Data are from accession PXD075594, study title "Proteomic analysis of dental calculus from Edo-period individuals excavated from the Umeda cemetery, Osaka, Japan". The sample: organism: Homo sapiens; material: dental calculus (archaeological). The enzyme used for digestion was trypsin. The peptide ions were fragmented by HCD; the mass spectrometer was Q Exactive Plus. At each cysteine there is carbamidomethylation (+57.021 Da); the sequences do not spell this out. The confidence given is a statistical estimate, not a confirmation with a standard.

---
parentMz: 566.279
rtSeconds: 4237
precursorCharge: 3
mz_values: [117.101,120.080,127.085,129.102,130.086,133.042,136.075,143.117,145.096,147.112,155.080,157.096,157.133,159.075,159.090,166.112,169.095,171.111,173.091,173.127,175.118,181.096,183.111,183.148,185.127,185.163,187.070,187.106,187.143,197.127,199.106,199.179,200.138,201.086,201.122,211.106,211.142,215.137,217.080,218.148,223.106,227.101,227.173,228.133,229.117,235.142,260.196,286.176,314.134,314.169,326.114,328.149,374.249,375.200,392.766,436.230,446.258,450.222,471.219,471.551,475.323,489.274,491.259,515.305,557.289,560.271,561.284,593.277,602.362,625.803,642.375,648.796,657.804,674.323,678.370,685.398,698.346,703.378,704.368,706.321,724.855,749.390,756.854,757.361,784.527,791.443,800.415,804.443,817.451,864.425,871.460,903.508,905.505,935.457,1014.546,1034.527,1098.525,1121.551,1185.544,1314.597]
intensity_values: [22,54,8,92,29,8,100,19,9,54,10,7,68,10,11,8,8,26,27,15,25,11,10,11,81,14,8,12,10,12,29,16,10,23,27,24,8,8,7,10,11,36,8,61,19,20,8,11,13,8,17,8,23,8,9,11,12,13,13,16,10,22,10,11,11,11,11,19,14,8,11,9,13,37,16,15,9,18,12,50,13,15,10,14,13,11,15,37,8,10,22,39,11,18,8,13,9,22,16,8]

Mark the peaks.
- 147.112: y1
- 218.148: y2
- 374.249: y3
- 489.274: y4
- 602.362: y5
- 749.390: y6
- 375.200: y6^2+
- 864.425: y7
- 935.457: y8
- 1098.525: y9
- 1185.544: y10
- 593.277: y10^2+
- 1314.597: y11
- 657.804: y11^2+
- 706.321: y12^2+
- 471.219: y12^3+
- 756.854: y13^2+
- 185.127: b2
- 286.176: b3
- 129.102: y1-H2O
- 130.086: y1-NH3
- 200.138: y2-H2O
- 201.122: y2-NH3
- 685.398: y6-CH4SO
- 871.460: y8-CH4SO
- 1034.527: y9-CH4SO
- 1121.551: y10-CH4SO
- 625.803: y11-CH4SO^2+
- 648.796: y11-H2O^2+
- 674.323: y12-CH4SO^2+
- 724.855: y13-CH4SO^2+
- 157.133: a2
- 560.271: p-H2O^3+
- 314.134: internal PES
- 328.149: internal TPE
- 136.075: immonium Y
- 471.551: y12^3+ 13C
- 757.361: y13^2+ 13C

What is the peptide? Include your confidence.
IATPESYADM(+15.99)LDRAK (prob. 99%)